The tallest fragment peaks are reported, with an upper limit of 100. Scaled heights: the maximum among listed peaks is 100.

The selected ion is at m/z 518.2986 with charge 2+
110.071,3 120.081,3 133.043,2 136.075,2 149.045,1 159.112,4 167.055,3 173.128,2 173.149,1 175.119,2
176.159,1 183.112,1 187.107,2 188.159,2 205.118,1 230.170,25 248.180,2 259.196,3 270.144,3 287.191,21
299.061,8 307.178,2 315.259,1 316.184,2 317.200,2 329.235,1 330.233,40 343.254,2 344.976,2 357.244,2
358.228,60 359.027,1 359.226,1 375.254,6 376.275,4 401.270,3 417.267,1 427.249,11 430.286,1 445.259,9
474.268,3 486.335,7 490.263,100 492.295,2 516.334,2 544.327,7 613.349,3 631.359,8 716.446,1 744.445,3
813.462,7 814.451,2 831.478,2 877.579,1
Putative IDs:
1. [TMT6plex]-SQVSLSVS (0.99)
Formula: C41[13C]4H79N10[15N]O16 | Calculated mass: 1034.5811 Da | Precursor mass error: +1.5 ppm | Matched intensity: 22% | Cleavages seen: 6 of 7 | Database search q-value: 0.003 | Cleavage: one end was not made by the enzyme
Fragment matches: 230.17: intact tag, 427.25: b2-H2O, 445.26: b2, 631.36: b4, 544.33: b3, 813.46: b6-H2O, 613.35: b4-H2O, 744.45: b5, 516.33: a3, 831.48: b6, 187.11: y2-H2O, 317.20: b1, 814.45: b6-NH3, 205.12: y2, 417.27: a2, 716.45: a5

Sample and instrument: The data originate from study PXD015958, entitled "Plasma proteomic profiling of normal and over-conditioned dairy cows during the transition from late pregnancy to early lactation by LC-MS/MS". organism=Bos taurus. The sample: strain: Holstein; material: blood plasma. Enzymatic digestion was performed using trypsin. Acquisition was done on Q Exactive Plus.